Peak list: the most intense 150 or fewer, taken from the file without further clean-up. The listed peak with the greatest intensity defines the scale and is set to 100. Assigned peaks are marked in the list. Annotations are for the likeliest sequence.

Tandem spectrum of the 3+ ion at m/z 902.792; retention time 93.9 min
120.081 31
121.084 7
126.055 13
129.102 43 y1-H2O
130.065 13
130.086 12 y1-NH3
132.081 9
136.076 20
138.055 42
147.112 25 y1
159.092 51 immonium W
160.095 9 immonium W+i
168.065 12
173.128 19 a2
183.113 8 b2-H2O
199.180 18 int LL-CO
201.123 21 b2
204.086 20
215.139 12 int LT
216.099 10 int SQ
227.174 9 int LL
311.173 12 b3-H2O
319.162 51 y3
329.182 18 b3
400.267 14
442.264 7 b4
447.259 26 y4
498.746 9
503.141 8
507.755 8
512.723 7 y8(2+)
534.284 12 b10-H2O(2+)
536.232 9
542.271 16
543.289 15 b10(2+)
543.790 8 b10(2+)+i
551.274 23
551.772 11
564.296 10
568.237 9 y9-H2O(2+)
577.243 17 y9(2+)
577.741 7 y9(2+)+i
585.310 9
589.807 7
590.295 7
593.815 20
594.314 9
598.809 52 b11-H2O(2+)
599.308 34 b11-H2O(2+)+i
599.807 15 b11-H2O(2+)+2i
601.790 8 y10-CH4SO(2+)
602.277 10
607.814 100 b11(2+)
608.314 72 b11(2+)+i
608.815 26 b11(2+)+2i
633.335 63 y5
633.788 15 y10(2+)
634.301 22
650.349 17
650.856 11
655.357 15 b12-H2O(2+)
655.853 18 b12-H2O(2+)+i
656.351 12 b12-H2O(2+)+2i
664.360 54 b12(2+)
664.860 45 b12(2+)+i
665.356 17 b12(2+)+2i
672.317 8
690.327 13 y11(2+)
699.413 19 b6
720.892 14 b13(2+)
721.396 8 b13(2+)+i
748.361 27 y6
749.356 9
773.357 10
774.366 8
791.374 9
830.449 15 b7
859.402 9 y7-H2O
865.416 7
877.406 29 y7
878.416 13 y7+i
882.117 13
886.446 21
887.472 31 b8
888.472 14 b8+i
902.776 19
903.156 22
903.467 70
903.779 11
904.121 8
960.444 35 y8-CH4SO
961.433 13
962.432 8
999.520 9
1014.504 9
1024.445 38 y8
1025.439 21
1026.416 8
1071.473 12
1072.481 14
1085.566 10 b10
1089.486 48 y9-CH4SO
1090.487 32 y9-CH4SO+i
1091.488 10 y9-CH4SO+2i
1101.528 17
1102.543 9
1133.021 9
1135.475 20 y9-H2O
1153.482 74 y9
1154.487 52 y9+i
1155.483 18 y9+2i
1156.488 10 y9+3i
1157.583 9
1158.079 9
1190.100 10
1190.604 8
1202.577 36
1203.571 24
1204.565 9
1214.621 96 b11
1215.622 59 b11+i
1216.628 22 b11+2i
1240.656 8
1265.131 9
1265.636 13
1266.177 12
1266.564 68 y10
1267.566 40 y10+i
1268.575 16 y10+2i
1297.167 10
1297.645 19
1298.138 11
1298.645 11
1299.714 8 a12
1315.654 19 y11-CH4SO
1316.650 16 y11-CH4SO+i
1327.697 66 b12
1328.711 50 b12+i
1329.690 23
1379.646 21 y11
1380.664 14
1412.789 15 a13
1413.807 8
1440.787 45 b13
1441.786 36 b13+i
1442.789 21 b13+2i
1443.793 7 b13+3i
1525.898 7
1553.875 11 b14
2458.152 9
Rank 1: ISQLTRMGPTELLIEM[Oxidation]EDWKGDK
Reliability: 0.99
Other candidates: none found
Modified residues: oxidation on M16
Elemental formula: C117H192N30O39S2
Theoretical neutral mass: 2705.3404 Da
Matched intensity: 68%
Bonds covered: 18 of 22
Organism: Homo sapiens
Precursor neutral mass: 2705.354 Da

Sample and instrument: Derived from Homo sapiens. Recorded for this sample: material: L-PRF conditioned medium; extract: conditioned medium, 3 kDa ultrafiltration. Digestion enzyme: trypsin. Fragmentation was carried out by HCD, with LTQ Orbitrap Elite as the instrument.